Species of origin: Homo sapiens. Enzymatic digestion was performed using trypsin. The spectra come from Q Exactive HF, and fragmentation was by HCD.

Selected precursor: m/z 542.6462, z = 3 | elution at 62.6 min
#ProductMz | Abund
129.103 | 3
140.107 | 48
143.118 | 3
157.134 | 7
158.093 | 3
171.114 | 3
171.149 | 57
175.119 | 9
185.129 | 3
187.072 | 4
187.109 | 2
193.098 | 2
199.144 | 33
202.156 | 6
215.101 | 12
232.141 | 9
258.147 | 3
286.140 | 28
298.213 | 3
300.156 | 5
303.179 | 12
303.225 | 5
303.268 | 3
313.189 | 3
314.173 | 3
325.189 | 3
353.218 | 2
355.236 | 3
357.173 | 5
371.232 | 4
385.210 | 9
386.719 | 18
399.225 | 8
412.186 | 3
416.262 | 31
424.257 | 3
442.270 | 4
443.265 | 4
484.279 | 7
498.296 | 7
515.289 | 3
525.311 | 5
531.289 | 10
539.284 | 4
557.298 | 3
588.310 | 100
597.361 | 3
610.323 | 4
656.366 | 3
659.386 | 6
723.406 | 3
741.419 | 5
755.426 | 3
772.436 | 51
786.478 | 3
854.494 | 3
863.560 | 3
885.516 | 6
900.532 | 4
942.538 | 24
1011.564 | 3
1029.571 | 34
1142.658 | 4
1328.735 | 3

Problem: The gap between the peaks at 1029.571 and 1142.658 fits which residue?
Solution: The two peaks differ by 113.087; this matches leucine or isoleucine (L/I), residue mass 113.084.

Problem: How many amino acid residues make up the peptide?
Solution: 16 amino acid residues.

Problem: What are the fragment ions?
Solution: 175.119: y1, 232.141: y2, 303.179: y3, 416.262: y4, 531.289: y5, 588.310: y6, 772.436: y7, 386.719: y7(2+), 885.516: y8, 443.265: y8(2+), 942.538: y9, 1029.571: y10, 515.289: y10(2+), 1142.658: y11, 199.144: b2, 298.213: b3, 484.279: b5, 597.361: b6, 741.419: b8, 854.494: b9, 158.093: y1-17, 1011.564: y10-18, 755.426: y15-17(2+), 723.406: b8-18, 171.149: a2, 143.118: internal GL-28, 157.134: internal AL-28, 171.114: internal GL, 185.129: internal AL, 187.072: internal DA, 187.109: internal VD-28, 215.101: internal VD, 258.147: internal LSG, 286.140: internal VDA, 300.156: internal DAL, 314.173: internal VVD, 355.236: internal GLK(prop), 371.232: internal LSGL, 385.210: internal VVDA, 399.225: internal VDAL, 442.270: internal SGLK(prop)

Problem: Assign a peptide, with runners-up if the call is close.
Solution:
1. VVVDALSGLK(prop)GDLAGR (90%)